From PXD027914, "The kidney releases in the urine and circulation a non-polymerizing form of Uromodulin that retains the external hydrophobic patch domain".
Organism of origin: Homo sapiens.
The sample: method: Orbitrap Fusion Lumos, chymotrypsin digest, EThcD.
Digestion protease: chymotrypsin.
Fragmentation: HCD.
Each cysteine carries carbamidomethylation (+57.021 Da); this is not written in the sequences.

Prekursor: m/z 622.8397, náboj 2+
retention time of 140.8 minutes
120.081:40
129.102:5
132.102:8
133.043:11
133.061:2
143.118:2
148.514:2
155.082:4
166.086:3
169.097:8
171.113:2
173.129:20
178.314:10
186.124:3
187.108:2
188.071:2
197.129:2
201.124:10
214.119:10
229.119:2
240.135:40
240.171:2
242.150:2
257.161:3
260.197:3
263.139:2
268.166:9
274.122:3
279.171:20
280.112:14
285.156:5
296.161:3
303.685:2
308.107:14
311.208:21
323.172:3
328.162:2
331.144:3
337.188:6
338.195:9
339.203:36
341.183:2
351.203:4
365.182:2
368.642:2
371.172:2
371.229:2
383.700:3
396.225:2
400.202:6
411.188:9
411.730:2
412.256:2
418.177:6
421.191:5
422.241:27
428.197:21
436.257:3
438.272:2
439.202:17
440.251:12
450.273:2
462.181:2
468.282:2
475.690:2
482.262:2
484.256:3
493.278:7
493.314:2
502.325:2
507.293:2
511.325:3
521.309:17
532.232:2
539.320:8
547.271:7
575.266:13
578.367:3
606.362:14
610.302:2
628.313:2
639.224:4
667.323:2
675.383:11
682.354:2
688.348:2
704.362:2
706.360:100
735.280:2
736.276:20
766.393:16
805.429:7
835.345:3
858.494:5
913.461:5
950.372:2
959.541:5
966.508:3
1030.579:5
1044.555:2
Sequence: TVPAAVPGICFL
Confidence: 99%
Modified residues: only the fixed ones
Molecular formula: C58H93N13O15S
Monoisotopic mass: 1243.6635 Da
Backbone bonds with an ion: 6 of 11
Protein match: Fructose-bisphosphate aldolase B (ALDOB, P05062)
Observed mass: 1243.665 Da
Cleavage: one end was not made by the enzyme
Marked peaks: y1 (132.102) | y2 (279.171) | y3 (439.202) | y6 (706.360) | y7 (805.429) | y10 (1044.555) | b2 (201.124) | b5 (440.251) | b6 (539.320) | b10 (966.508) | y3-H2O (421.191) | b4-H2O (351.203) | b5-H2O (422.241) | b6-H2O (521.309) | b8-H2O (675.383) | a2 (173.129) | a5 (412.256) | a6 (511.325) | internal-PAA (240.135) | internal-AAV (242.150) | internal-VPA (268.166) | internal-GIC (331.144) | internal-VPAA (339.203) | internal-PGIC (428.197) | internal-PAAVP (436.257) | internal-PAAVPG (493.278) | internal-PGICF (575.266) | immonium F (120.081) | immonium C(cam) (133.043)